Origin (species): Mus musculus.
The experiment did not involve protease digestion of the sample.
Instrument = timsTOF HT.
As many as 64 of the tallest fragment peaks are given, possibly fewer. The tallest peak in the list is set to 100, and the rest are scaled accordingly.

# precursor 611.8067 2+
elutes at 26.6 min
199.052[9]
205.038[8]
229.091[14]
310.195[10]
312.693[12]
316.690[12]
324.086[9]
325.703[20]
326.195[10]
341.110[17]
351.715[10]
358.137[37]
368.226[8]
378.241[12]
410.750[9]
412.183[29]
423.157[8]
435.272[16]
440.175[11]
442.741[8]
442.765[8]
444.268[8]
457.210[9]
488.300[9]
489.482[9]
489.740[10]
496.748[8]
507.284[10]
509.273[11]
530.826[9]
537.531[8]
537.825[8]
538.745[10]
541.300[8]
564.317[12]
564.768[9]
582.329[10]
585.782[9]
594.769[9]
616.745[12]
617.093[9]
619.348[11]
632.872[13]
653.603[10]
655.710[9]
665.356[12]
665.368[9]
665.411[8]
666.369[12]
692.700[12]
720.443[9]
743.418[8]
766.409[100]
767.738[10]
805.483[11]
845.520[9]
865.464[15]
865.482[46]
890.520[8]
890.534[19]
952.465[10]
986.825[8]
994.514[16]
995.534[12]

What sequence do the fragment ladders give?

Precursor m/z = 611.8067, charge = 2+, neutral mass = 1221.599 Da.

From a start of water plus a proton (19.018), the y ions read from the C-terminal end:
y? 435.272: +416.254 = an unresolved gap
y? 564.317: +129.045 = E
y? 665.356: +101.039 = T
y? 766.409: +101.053 = T
y? 865.482: +99.073 = V
y? 994.514: +129.032 = E
Between the last y ion and the whole peptide (MH+): 228.09 = possibly D + L/I, or E + V, or M + P, or N + N

b series, reading in from the N-terminus, initial value a proton (1.007):
b2 229.091: +228.084 = possibly M + P, or N + N
b3 358.137: +129.046 = E
b4 457.210: +99.073 = V

That gives <gap 228.084>EVTTE<gap 416.254>; these steps do not settle the rest.

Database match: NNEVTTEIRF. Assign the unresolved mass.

228.084 Da is NN, whose residues add up to 228.086.
416.254 Da is IRF, whose residues add up to 416.254.
Total: 1221.599 Da calculated, 1221.599 Da from the precursor.

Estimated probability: 0.99
Assigned peaks: 435.27 (y3) | 564.32 (y4) | 665.36 (y5) | 766.41 (y6) | 865.48 (y7) | 994.51 (y8) | 229.09 (b2) | 358.14 (b3) | 457.21 (b4) | 341.11 (b3-NH3) | 440.18 (b4-NH3)